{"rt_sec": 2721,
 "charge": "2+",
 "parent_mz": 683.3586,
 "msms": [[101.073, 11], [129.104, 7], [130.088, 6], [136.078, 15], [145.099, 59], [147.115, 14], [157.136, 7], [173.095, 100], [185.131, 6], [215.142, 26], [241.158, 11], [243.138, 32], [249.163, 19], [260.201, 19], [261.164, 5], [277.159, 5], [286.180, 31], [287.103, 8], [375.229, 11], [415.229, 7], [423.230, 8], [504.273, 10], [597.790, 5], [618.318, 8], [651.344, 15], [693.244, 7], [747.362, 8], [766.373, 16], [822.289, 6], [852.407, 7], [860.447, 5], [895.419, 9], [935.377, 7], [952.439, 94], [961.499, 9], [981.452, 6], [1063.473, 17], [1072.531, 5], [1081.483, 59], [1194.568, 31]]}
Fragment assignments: 101.07 is Imm-Q | 129.10 is y1-H2O+ | 130.09 is y1-NH3+ | 136.08 is Imm-Y | 147.12 is y1+ | 249.16 is a2+ | 277.16 is b2+ | 618.32 is y6+ | 747.36 is y7+ | 860.45 is y8+ | 961.50 is y9+ | 1072.53 is y10-NH3+
Best candidate: YLQTIEGLDEGK
Certainty: fairly high, 90%
Other possibilities: -
Mods: none
Formula: C60H96N14O22
Mass error: +14.8 ppm
Explained intensity: 15%
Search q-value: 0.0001
From protein: 2-succinyl-5-enolpyruvyl-6-hydroxy-3-cyclohexene-1-carboxylate synthase (menD, A0A1D2LSD9)
Residues: 377-388
Species: Brochothrix thermosphacta
Precursor neutral mass: 1364.703 Da
Residues whose order the peaks leave open: Y1-L2, G7-G11
Likely also present: TALEGEDFEDIK [z=2] - 173.10 is b2+ | 260.20 is y2+ | 286.18 is b3+ | 375.23 is y3+ | 504.27 is y4+ | 651.34 is y5+ | 766.37 is y6+ | 895.42 is y7+ | 952.44 is y8+ | 1081.48 is y9+ | 1194.57 is y10+

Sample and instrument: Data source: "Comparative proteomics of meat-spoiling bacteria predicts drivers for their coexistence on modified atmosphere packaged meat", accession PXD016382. Recorded for this sample: material: bacterial cells; medium: meat simulation medium; time: exponential growth phase. Digestion was done with trypsin. Run on Q Exactive HF-X, fragmented with HCD.